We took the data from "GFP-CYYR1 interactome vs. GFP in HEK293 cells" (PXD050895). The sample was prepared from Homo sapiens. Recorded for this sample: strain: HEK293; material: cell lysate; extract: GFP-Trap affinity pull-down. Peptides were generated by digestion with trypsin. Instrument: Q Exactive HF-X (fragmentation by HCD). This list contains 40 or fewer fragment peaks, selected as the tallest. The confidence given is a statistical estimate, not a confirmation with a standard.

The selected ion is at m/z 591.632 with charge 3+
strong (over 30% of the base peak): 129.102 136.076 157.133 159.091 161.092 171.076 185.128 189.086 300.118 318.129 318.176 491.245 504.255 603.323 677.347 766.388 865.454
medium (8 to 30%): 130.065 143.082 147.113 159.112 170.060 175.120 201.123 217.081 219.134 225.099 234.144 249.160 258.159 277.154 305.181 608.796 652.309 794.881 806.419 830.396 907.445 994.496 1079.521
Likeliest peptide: LAWVSHDSTVSVADASK (confident)
PTMs: none | Elemental formula: C77H121N21O27 | Share of listed intensity explained: 40% | Bonds covered: 10 of 16 | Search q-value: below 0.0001 | Protein: Actin-related protein 2/3 complex subunit 1A (ARPC1A, Q92747)
Identified fragments: y1 147.11, y2 234.14, y3 305.18, y5 491.25, y7 677.35, y11 1079.52, y12^2+ 608.80, y13^2+ 652.31, y15^2+ 794.88, y16^2+ 830.40, b2 185.13, y1-18 129.10, a2 157.13, imm(W) 159.09